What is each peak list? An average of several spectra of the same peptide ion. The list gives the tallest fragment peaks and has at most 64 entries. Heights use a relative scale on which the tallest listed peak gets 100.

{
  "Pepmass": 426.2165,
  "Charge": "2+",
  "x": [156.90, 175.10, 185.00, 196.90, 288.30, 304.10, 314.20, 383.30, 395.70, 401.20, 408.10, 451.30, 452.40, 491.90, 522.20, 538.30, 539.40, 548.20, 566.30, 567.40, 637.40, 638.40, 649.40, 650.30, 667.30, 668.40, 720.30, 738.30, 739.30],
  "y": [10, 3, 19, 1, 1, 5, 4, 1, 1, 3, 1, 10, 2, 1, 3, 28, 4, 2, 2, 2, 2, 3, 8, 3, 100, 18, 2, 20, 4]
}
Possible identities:
1) IAESFER (very strong)
Modified residues: none | Calculated mass: 850.4185 Da | Matched intensity: 85% | Backbone bonds with an ion: 6 of 6 | Residues the ladder does not order: none
What each peak is: 175.10 = y1; 304.10 = y2; 451.30 = y3; 538.30 = y4; 667.30 = y5; 738.30 = y6; 185.00 = b2; 314.20 = b3; 401.20 = b4; 720.30 = y6-H2O; 452.40 = y3 isotope; 539.40 = y4 isotope; 668.40 = y5 isotope; 739.30 = y6 isotope

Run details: Biological source: Schizosaccharomyces pombe. Fragmentation type: CID. Fragments were measured at unit resolution, so match them within 0.5 m/z.